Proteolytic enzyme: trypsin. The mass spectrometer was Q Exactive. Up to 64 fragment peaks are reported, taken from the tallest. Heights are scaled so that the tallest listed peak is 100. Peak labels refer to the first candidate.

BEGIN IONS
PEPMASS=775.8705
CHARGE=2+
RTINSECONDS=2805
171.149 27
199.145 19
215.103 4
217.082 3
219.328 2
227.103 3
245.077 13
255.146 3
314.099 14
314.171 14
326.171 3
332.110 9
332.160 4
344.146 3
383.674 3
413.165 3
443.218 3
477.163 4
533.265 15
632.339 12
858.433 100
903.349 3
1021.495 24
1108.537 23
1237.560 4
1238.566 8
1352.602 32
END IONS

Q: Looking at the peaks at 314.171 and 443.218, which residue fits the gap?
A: The two peaks differ by 129.047; this matches glutamate (E), residue mass 129.043.

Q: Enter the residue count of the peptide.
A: 14 residues long.

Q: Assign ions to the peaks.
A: y5 = 533.265, y6 = 632.339, y8 = 858.433, y9 = 1021.495, y10 = 1108.537, y11 = 1237.560, y12 = 1352.602, b2 = 199.145, b3 = 314.171, b4 = 443.218, y2-NH3 = 255.146, a2 = 171.149, internal VD = 215.103, internal ES = 217.082, internal PE = 227.103, internal DE = 245.077, internal DES-H2O = 314.099, internal PEV = 326.171, internal DES = 332.110, internal VDE = 344.146

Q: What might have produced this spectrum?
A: VVDESYPEVSSSPR, confident, 99%

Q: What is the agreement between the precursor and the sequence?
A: The calculated value is m/z 775.8703, and the resulting error is +0.3 ppm.

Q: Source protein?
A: Uncharacterized protein (THAPSDRAFT_25713, B8CFH5, Thalassiosira pseudonana), residues 311 to 324.

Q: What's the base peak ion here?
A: The peak at m/z 858.433 belongs to y8, i.e. the last 8 residues (PEVSSSPR), charge 1+.

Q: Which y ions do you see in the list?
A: y5, y6, y8, y9, y10, y11 and y12.